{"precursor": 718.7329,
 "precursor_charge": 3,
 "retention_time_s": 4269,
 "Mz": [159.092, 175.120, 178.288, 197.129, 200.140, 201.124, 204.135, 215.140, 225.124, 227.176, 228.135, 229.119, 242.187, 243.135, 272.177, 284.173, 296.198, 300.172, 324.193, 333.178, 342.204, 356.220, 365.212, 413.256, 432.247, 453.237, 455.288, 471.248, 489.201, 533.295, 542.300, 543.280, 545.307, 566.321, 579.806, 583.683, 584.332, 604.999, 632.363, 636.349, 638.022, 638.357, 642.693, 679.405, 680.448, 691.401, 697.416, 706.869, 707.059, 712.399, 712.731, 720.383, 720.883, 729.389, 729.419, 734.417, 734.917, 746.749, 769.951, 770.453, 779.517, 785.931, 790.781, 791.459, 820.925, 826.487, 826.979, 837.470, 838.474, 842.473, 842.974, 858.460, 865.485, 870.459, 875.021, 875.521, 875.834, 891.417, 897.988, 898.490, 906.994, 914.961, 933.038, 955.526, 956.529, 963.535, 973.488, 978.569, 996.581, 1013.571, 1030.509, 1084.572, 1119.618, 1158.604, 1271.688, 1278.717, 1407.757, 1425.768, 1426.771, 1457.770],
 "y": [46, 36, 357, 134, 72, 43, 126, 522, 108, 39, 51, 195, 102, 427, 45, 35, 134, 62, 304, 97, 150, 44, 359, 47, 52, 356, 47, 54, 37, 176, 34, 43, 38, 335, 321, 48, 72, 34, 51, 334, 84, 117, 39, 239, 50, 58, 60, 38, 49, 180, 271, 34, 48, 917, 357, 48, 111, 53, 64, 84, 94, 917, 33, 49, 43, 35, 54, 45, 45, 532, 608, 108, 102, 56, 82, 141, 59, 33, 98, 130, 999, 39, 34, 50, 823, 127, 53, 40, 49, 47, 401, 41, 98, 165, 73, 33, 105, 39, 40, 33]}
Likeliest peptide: ELVELLWLKGDEPVTVEGK
Confidence in the match: 0.99
Also possible: none in contention
Modified residues: none; Molecular formula: C99H160N22O31; Precursor error: +6.9 ppm; Explained intensity: 81%; Residues the ladder does not order: E1-L2, G18-K19
Peak assignments: 159.09: imm W; 197.13: int PV; 201.12: int VT; 204.14: y2; 215.14: a2; 225.12: b2-H2O; 227.18: int LL; 229.12: int VE; 242.19: int LK; 243.14: b2; 272.18: int LW-CO; 300.17: int LW; 324.19: b3-H2O; 333.18: y3; 342.20: b3; 356.22: int ELL; 365.21: y7++; 413.26: int LLW; 432.25: y4; 453.24: b4-H2O; 455.29: int LVEL; 471.25: b4; 533.30: y5; 542.30: int ELLW; 566.32: b5-H2O; 579.81: y11++; 584.33: b5; 605.00: y16+++; 632.36: y6; 636.35: y12++; 638.02: y17+++; 638.36: y17+++ isotope; 679.41: b6-H2O; 697.42: b6; 712.73: precursor-H2O+++; 720.38: y13-H2O++; 720.88: y13-H2O++ isotope; 729.39: y13++; 729.42: y7; 785.93: y14++; 842.47: y15++; 842.97: y15++ isotope; 858.46: y8; 865.49: b7-H2O; 897.99: y16-H2O++; 898.49: y16-H2O++ isotope; 906.99: y16++; 956.53: y17++; 973.49: y9; 978.57: b8-H2O; 996.58: b8; 1030.51: y10; 1158.60: y11; 1271.69: y12; 1278.72: b11-H2O; 1407.76: b12-H2O; 1425.77: b12; 1426.77: b12 isotope; 1457.77: y13

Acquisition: Species sampled: Escherichia coli. Experimental condition: fraction: peptide SEC fraction 7. The digesting enzyme was trypsin. The mass spectrometer used was Orbitrap Fusion Lumos, with HCD as the fragmentation method.